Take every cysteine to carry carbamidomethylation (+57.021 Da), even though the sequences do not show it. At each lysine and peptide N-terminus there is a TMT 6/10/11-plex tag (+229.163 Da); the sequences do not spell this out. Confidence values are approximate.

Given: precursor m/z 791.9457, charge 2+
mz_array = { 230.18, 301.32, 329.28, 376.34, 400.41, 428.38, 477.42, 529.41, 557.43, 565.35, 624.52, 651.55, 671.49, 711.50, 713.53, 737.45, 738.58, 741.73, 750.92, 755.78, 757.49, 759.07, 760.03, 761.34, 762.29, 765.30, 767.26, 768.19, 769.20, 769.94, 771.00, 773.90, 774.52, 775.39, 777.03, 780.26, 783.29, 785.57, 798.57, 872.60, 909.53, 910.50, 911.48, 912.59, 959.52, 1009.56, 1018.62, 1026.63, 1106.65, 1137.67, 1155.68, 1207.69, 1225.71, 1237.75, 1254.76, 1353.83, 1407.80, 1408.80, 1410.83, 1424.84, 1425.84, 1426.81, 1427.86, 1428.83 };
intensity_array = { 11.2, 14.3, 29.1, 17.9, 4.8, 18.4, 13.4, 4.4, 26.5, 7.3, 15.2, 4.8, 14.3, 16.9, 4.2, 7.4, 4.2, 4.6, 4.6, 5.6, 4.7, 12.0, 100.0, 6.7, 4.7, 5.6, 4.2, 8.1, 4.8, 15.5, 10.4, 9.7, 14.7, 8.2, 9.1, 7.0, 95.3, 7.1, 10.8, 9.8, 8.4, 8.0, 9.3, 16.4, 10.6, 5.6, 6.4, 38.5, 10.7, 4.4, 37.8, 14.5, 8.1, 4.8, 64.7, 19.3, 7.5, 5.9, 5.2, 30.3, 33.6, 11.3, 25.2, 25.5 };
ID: VVENNSSFTK - confident, 99%
Modified residues: only the fixed ones; Calculated monoisotopic mass: 1581.8768 Da; Mass error: +0.0 ppm; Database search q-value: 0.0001; Source protein: N(6)-adenine-specific methyltransferase METTL4 (METTL4, Q8N3J2); Residues whose order the peaks leave open: none
Explained peaks:
  783.29 precursor-H2O++
  1254.76 y9
  1026.63 y7
  1155.68 y8
  329.28 b1
  557.43 b3
  428.38 b2
  376.34 y1
  711.50 y4
  912.59 y6
  624.52 y3
  1207.69 b9
  301.32 a1
  671.49 b4
  477.42 y2
  798.57 y5
  1106.65 b8
  959.52 b7
  872.60 b6
  785.57 b5
  1009.56 y7-NH3
  400.41 a2
  1237.75 y9-NH3
  757.49 a5
  1137.67 y8-H2O
  529.41 a3

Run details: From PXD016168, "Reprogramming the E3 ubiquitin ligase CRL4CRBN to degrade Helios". Taxon: Homo sapiens. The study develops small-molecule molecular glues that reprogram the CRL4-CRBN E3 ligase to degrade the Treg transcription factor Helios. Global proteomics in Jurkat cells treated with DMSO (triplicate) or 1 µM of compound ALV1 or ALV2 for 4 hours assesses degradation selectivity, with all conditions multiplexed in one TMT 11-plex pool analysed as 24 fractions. The sample: run type: fraction series; strain: Jurkat; material: cells; health: T-cell acute lymphoblastic leukemia cell line; time: 4 hours; tmt channels: vehicle (DMSO) x3, ALV1 1 µM, ALV2 1 µM; fraction: 12. The proteins had been digested by trypsin. Acquisition: CID on Orbitrap Fusion Lumos. Fragment masses are of low resolution, good to about 0.5 m/z.